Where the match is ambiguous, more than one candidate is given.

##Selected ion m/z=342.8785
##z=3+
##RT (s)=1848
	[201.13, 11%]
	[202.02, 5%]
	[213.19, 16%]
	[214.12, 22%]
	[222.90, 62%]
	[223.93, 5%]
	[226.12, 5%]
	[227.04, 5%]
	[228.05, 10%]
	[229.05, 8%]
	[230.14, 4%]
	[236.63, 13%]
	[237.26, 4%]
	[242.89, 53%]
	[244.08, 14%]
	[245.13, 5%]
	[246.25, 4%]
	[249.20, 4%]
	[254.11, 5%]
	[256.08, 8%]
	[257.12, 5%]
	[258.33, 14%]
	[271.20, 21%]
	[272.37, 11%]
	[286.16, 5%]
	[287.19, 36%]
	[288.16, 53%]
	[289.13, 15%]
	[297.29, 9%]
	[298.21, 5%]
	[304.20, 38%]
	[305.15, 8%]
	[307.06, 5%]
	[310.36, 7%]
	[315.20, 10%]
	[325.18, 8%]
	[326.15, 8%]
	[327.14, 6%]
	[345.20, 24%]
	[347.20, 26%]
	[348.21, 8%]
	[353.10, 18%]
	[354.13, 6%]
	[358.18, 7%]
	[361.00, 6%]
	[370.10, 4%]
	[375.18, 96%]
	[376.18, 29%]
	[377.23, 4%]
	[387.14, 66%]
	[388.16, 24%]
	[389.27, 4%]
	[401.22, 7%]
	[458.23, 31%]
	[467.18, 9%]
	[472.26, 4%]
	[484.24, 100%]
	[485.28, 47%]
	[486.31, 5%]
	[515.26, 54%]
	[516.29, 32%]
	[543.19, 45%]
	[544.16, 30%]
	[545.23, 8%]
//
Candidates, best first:
  FRAPAPVLR | near certain
Modified residues: none
Precursor error: +0.2 ppm
Intensity explained: 45%
Bonds covered: 6 of 8
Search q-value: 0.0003
From protein: Putative cytochrome P450 YjiB (yjiB, O34374)
Position in protein: 282-290
Organism: Bacillus subtilis
Measured neutral mass: 1025.614 Da
Stretches of unproven order: F1-R2, L8-R9
Annotation:
ion	m/z
b4 2+	236.63
y4 2+	242.89
y2	288.16
b2	304.20
a3	347.20
b3-NH3	358.18
b3	375.18
b3 M+1	376.18
y3	387.14
y3 M+1	388.16
b4	472.26
y4	484.24
b5	543.19

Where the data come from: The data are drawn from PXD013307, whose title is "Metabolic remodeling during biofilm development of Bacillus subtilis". The sample was obtained from Bacillus subtilis subsp. subtilis NCIB 3610 = ATCC 6051 = DSM 10. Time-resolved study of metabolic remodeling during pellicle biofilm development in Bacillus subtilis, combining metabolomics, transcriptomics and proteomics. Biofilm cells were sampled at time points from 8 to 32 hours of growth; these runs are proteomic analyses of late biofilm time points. Sample details: strain: NCIB 3610; material: pellicle biofilm cells; time: 32 h. The digesting enzyme was trypsin. Peptide fragmentation: HCD. Fragment tolerance: 0.5 m/z.